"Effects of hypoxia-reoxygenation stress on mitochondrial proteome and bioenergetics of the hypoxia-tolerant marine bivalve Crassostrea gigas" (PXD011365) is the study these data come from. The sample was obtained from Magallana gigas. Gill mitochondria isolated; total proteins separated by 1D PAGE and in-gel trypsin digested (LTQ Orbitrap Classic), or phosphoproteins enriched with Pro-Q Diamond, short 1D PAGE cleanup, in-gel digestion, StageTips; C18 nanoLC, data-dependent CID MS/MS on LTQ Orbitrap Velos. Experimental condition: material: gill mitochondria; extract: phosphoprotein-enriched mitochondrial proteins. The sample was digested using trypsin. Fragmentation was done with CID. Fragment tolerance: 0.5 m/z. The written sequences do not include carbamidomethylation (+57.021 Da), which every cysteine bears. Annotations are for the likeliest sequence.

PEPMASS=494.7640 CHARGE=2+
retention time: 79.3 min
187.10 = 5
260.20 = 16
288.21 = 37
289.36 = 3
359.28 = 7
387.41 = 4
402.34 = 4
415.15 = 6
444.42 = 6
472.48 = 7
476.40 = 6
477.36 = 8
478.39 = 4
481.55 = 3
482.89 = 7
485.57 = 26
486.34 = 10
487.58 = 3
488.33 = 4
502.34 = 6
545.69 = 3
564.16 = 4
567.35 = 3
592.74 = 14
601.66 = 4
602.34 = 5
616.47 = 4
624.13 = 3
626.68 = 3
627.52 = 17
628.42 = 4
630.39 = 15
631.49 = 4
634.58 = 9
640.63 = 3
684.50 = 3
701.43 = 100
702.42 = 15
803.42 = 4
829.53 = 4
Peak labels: y3 (387.41) | y4 (502.34) | y5 (630.39) | y6 (701.43) | y7++ (444.42) | b3 (359.28) | b5 (602.34) | a2 (260.20) | y2 or b2 (288.21) | parent-H2O++ (485.57) | y5 13C (631.49) | y6 13C (702.42)
Interpretation: TWAQDVLR
Confidence: 0.99
Alternatives: -
PTMs: none
Formula: C44H69N13O13
Calculated mass: 987.5138 Da
Explained intensity: 61%
Bond coverage: 5 of 7
Neutral mass: 987.513 Da